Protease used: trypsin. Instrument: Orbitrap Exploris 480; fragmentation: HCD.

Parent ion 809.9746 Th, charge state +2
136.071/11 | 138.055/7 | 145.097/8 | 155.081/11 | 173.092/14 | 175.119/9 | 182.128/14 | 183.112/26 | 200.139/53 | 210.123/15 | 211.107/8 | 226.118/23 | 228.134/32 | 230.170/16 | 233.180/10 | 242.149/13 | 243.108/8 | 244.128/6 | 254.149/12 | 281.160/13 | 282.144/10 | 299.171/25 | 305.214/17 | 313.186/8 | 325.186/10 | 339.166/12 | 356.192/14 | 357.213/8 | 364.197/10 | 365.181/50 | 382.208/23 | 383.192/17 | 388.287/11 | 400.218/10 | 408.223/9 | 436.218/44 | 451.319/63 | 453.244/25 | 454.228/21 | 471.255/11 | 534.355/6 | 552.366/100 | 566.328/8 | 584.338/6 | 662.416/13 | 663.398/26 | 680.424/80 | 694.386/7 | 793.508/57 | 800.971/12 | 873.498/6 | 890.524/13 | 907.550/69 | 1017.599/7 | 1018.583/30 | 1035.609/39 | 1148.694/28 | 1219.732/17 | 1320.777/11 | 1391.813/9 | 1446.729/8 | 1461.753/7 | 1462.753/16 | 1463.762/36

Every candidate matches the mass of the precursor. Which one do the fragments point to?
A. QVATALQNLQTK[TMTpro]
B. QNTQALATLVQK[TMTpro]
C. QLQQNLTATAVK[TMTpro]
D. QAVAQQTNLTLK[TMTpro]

A, peptide QVATALQNLQTK[TMTpro].

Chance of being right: 0.99
Fragment annotation: {"y2": 552.366, "y3": 680.424, "y5": 907.550, "y1": 451.319, "y4": 793.508, "a2": 200.139, "y6": 1035.609, "b2": 228.134, "y6-NH3": 1018.583, "y7": 1148.694, "y3-NH3": 663.398, "b5-H2O": 453.244, "b3": 299.171, "int(ATA-H2O)": 226.118, "b4-H2O": 382.208, "b5-NH3": 454.228, "tag ion": 305.214, "y8": 1219.732, "b4-NH3": 383.192, "b2-H2O": 210.123, "int(AT)": 173.092, "int(LQN)": 356.192, "b3-H2O": 281.160, "int(LQ)": 242.149, "y5-NH3": 890.524, "y3-H2O": 662.416, "parent-H2O²⁺": 800.971, "int(AT-H2O)": 155.081, "b5": 471.255, "y9": 1320.777, "b3-NH3": 282.144, "b4": 400.218, "y10": 1391.813, "b2-NH3": 211.107, "b6-H2O": 566.328, "int(ATAL)": 357.213, "int(AT-CO)": 145.097, "int(QN)": 243.108, "int(ALQ)": 313.186, "y6-H2O": 1017.599, "b7-H2O": 694.386, "b6": 584.338, "y2-H2O": 534.355, "int(ATA)": 244.128}